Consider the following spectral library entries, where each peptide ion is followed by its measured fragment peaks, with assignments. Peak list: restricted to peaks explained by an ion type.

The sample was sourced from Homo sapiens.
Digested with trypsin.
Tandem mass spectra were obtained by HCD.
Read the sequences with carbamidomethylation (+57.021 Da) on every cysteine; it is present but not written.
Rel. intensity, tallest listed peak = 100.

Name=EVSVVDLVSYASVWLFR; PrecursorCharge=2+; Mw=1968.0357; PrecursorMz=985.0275
120.081 ... 24 "Imm-F",
175.119 ... 65 "y_1",
201.124 ... 57 "a_2",
211.107 ... 23 "b_2-H2O",
229.119 ... 46 "b_2",
298.140 ... 69 "b_3-H2O",
316.151 ... 31 "b_3",
397.208 ... 80 "b_4-H2O",
401.204 ... 34 "internal SVVD",
415.220 ... 36 "b_4",
621.353 ... 17 "y_4",
807.454 ... 44 "y_6",
878.496 ... 54 "y_7",
1128.586 ... 100 "y_9",
1227.664 ... 55 "y_10",
1340.748 ... 26 "y_11",
1455.765 ... 67 "y_12",
1456.771 ... 82 "y_12 13C"
//
Conf.: 0.99

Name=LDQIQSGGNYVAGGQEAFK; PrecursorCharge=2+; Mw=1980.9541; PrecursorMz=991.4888
101.071 ... 35 "Imm-Q",
120.081 ... 3 "Imm-F",
129.102 ... 6 "y_1-H2O",
130.086 ... 7 "y_1-NH3",
136.076 ... 4 "Imm-Y",
147.113 ... 11 "y_1",
201.124 ... 2 "a_2",
214.156 ... 7 "internal QI-CO",
216.097 ... 2 "internal QS",
229.119 ... 17 "b_2",
242.151 ... 14 "internal QI",
244.093 ... 17 "internal DQ",
258.108 ... 3 "internal QE",
294.182 ... 14 "y_2",
314.147 ... 2 "internal AGGQ",
329.181 ... 7 "a_3",
339.166 ... 8 "b_3-H2O",
357.177 ... 100 "b_3",
365.220 ... 14 "y_3",
370.208 ... 2 "internal QIQ",
442.266 ... 15 "a_4",
470.261 ... 22 "b_4",
485.237 ... 4 "internal DQIQ",
494.260 ... 8 "y_4",
570.319 ... 3 "a_5",
598.318 ... 10 "b_5",
622.315 ... 2 "y_5",
679.338 ... 9 "y_6",
685.346 ... 4 "b_6",
736.363 ... 42 "y_7",
747.851 ... 8 "y_15-H2O++",
807.400 ... 63 "y_8",
868.424 ... 3 "y_17-H2O++",
906.466 ... 24 "y_9",
982.483 ... 3 "precursor-H2O++",
1069.525 ... 12 "y_10",
1076.499 ... 3 "b_10",
1183.555 ... 7 "y_11",
1240.589 ... 11 "y_12",
1297.614 ... 31 "y_13",
1367.602 ... 3 "y_14-NH3",
1384.650 ... 48 "y_14",
1495.677 ... 17 "y_15-NH3",
1512.708 ... 20 "y_15"
//
Conf.: 0.99

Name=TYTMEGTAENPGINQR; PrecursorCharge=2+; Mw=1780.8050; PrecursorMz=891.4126
102.055 ... 8 "Imm-E",
136.075 ... 16 "Imm-Y",
175.120 ... 40 "y_1",
237.123 ... 61 "a_2",
265.119 ... 36 "b_2",
348.157 ... 35 "b_3-H2O",
362.136 ... 10 "internal TME",
366.168 ... 31 "b_3",
417.221 ... 43 "y_3",
684.379 ... 100 "y_6",
798.427 ... 46 "y_7",
927.471 ... 56 "y_8",
998.505 ... 43 "y_9",
1099.544 ... 34 "y_10",
1139.556 ... 11 "y_11-NH3",
1156.568 ... 88 "y_11",
1267.598 ... 10 "y_12-H2O",
1285.605 ... 38 "y_12",
1517.700 ... 9 "y_14"
//
Conf.: 0.99

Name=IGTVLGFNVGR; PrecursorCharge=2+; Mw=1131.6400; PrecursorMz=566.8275
120.081 ... 51 "Imm-F",
143.118 ... 8 "a_2",
171.113 ... 16 "b_2",
175.119 ... 20 "y_1",
240.134 ... 12 "internal GTV-H2O",
254.150 ... 20 "b_3-H2O",
258.146 ... 11 "internal GTV",
272.160 ... 18 "b_3",
343.234 ... 8 "a_4",
353.219 ... 11 "b_4-H2O",
371.230 ... 10 "b_4",
445.253 ... 6 "y_4",
592.327 ... 11 "y_5",
649.343 ... 100 "y_6",
762.426 ... 82 "y_7",
861.505 ... 15 "y_8",
1019.566 ... 19 "y_10"
//
Conf.: 0.99